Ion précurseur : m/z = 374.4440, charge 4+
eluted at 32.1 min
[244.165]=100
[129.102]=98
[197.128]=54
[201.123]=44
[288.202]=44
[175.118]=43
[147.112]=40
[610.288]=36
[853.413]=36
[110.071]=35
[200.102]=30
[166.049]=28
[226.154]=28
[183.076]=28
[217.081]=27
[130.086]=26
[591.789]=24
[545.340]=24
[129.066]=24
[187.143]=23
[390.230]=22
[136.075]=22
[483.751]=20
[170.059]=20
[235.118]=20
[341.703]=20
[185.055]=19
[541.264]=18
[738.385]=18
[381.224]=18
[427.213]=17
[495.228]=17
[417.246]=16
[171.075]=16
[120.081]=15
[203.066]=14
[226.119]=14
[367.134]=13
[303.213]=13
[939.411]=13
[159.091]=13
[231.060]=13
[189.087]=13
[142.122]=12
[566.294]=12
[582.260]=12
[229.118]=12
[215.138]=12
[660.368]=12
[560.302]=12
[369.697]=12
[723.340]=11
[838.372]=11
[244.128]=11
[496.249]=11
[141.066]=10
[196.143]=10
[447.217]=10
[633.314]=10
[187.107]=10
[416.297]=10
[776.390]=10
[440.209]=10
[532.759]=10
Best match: AQLTDIDKNDHPK
Confidence in the match: very high
Also possible: nothing close
Modified residues: none | Explained intensity: 44% | Cleavages seen: 11 of 12 | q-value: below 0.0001 | Source protein: B3GALTL (MEDL_43662, A0A8S3TAM0) | Location: 69-81 | Protein's organism: Mytilus edulis
Peak annotations: 147.112 y(1), 244.165 y(2), 381.224 y(3), 496.249 y(4), 610.288 y(5), 738.385 y(6), 369.697 y(6)(2+), 853.413 y(7), 427.213 y(7)(2+), 483.751 y(8)(2+), 541.264 y(9)(2+), 591.789 y(10)(2+), 200.102 b(2), 129.102 y(1)-H2O, 130.086 y(1)-NH3, 226.154 y(2)-H2O, 183.076 b(2)-NH3, 367.134 internal-NDH, 495.228 internal-KNDH, 110.071 immonium H

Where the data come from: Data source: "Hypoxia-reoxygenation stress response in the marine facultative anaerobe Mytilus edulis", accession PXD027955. The sample comes from Mytilus edulis. Sample conditions: material: digestive gland mitochondria; extract: phosphoprotein enrichment; treatment: normoxic control. The protease here was trypsin. Instrument: Q Exactive.